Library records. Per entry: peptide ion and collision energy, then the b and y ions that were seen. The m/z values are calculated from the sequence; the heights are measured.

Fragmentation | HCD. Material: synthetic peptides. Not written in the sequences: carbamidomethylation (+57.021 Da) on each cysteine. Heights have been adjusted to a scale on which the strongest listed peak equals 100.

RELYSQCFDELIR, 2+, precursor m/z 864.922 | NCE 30
(530.330 100) "y4"
(1199.515 72) "b9"
(175.119 61) "y1"
(1328.558 28) "b10"
(401.287 18) "y3"
(1554.726 16) "b12"
(1441.642 9) "b11"
(1572.736 7) "y12"
(286.151 7) "b2"
(562.298 7) "b4"
(777.389 6) "b6"
(664.782 6) "b10 2+"
(1443.694 5) "y11"

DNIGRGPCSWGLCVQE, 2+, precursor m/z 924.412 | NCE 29
(276.119 100) "y2"
(1143.500 60) "b10"
(1313.606 56) "b12"
(230.077 55) "b2"
(870.389 37) "b8"
(556.284 34) "b5"
(535.218 32) "y4"
(1200.521 32) "b11"
(375.187 32) "y3"
(957.421 31) "b9"
(600.764 24) "b11 2+"
(737.322 23) "b13 2+"
(657.306 22) "b12 2+"
(613.305 21) "b6"
(1473.636 11) "b13"
(648.302 10) "y5"
(343.161 10) "b3"
(891.403 9) "y7"
(705.324 9) "y6"
(786.856 9) "b14 2+"
(572.254 7) "b10 2+"
(148.060 7) "y1"
(1572.705 7) "b14"
(710.358 3) "b7"
(400.183 3) "b4"
(978.435 3) "y8"
(1292.540 3) "y11"

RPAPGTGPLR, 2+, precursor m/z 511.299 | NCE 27
(865.489 100) "y9"
(175.119 72) "y1"
(847.478 52) "b9"
(637.342 36) "b7"
(697.399 16) "y7"
(367.701 13) "b8 2+"
(325.198 12) "b3"
(254.161 12) "b2"
(580.320 10) "b6"
(768.436 10) "y8"
(433.248 8) "y9 2+"
(349.203 8) "y7 2+"
(424.243 5) "b9 2+"
(479.272 4) "b5"
(319.174 4) "b7 2+"
(385.256 3) "y3"

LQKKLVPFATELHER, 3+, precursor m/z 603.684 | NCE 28
(550.280 100) "y9 2+"
(784.395 73) "y6"
(855.432 60) "y7"
(554.305 51) "y4"
(242.150 44) "b2"
(683.347 41) "y5"
(710.492 41) "b6"
(441.220 40) "y3"
(1099.553 39) "y9"
(392.701 34) "y6 2+"
(720.404 30) "y12 2+"
(1002.500 20) "y8"
(513.329 20) "b9 2+"
(477.810 16) "b8 2+"
(628.374 16) "b11 2+"
(175.119 15) "y1"
(428.220 13) "y7 2+"
(304.162 11) "y2"
(563.853 11) "b10 2+"
(599.814 10) "y10 2+"
(404.276 10) "b7 2+"
(611.424 9) "b5"
(277.656 9) "y4 2+"
(1025.651 8) "b9"
(355.750 8) "b6 2+"
(342.177 6) "y5 2+"
(498.340 6) "b4"
(656.356 6) "y11 2+"
(221.114 5) "y3 2+"
(954.614 5) "b8"
(753.446 5) "b13 2+"
(684.916 4) "b12 2+"
(370.245 3) "b3"
(501.754 3) "y8 2+"
(1198.621 3) "y10"
(848.481 2) "y14 2+"
(1311.706 2) "y11"
(1255.741 2) "b11"
(817.967 2) "b14 2+"
(1126.698 2) "b10"
(1368.825 1) "b12"